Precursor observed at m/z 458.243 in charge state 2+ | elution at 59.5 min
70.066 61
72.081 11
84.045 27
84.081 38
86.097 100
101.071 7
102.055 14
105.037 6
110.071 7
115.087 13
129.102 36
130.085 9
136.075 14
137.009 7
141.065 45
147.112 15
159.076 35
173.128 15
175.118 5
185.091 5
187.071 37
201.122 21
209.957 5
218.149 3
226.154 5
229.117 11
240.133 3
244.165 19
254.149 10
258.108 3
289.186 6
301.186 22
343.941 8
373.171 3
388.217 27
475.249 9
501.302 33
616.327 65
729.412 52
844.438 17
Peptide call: ADLDISGPK
How sure: 98%
Could also be: none
Formula: C39H66N10O15
Theoretical neutral mass: 914.4709 Da
Bond coverage: 8 of 8
Neutral mass: 914.471 Da
Residues whose order the peaks leave open: none
Peaks accounted for:
70.066 61 Imm-P
72.081 11 ?
84.045 27 ?
84.081 38 Imm-K-NH3
86.097 100 Imm-L/I
101.071 7 ?
102.055 14 ?
105.037 6 ?
110.071 7 ?
115.087 13 ?
129.102 36 y1-H2O
130.085 9 y1-NH3
136.075 14 ?
137.009 7 ?
141.065 45 ?
147.112 15 y1
159.076 35 a2
173.128 15 internal IS-CO
175.118 5 ?
185.091 5 ?
187.071 37 b2
201.122 21 internal IS
209.957 5 ?
218.149 3 ?
226.154 5 y2-H2O
229.117 11 internal DL
240.133 3 ?
244.165 19 y2
254.149 10 ?
258.108 3 ?
289.186 6 ?
301.186 22 y3
343.941 8 ?
373.171 3 internal DISG
388.217 27 y4
475.249 9 ?
501.302 33 y5
616.327 65 y6
729.412 52 y7
844.438 17 y8

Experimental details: The study covers Macaca mulatta and Rattus norvegicus. Experimental condition: material: dorsolateral prefrontal cortex; time: 28.6 years of age; age group: aged; extract: heat-stable fraction, total lysate (unenriched). Protease: trypsin. Tandem mass spectra were obtained on Q Exactive.